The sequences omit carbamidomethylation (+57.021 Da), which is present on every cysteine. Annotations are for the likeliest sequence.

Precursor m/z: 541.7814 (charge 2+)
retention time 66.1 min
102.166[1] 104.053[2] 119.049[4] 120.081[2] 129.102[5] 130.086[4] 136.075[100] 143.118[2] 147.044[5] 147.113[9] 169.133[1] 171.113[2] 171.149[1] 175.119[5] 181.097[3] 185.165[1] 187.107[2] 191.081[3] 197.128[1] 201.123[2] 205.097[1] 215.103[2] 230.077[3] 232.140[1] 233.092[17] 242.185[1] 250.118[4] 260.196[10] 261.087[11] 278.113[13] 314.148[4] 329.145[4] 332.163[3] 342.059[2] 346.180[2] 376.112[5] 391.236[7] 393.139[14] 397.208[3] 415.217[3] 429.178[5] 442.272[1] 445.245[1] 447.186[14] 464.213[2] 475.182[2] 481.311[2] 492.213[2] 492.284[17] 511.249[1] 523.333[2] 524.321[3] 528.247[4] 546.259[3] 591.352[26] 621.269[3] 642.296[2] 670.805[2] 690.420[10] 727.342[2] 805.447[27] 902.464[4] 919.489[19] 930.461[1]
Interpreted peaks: y1 = 147.113, y2 = 260.196, y3 = 391.236, y4 = 492.284, y5 = 591.352, y6 = 690.420, y7 = 805.447, y8 = 919.489, b2 = 278.113, b3 = 393.139, b4 = 492.213, y1-H2O = 129.102, y1-NH3 = 130.086, y2-H2O = 242.185, y8-NH3 = 902.464, b2-NH3 = 261.087, b3-NH3 = 376.112, b4-NH3 = 475.182, a2 = 250.118, a4 = 464.213, int. DV-CO = 187.107, int. VT = 201.123, int. DV = 215.103, int. ND = 230.077, int. NDV = 329.145, int. VTM = 332.163, int. TML = 346.180, int. DVVT = 415.217, int. VTML = 445.245, immonium M = 104.053, immonium Y = 136.075
Sequences that fit:
1. YNDVVTMLK - near certain
Mods: none; Molecular formula: C48H79N11O15S; Error: +0.4 ppm; Intensity explained: 75%; Precursor neutral mass: 1081.548 Da; Residues the ladder does not order: none

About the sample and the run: The sample under study is from Marchantia polymorpha. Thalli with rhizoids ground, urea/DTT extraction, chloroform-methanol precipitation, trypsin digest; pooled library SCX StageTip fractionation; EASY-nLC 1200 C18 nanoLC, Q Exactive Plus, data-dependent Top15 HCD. Sample details: run type: fraction series; material: thallus with rhizoids; pooled conditions: Tak-1, Tak-2, Mpfer-1, Mpmri-1; extract: strong cation exchange fractionation; fraction: SCX fraction 5. Digested with trypsin. Instrument used: Q Exactive Plus. Fragmentation used: HCD.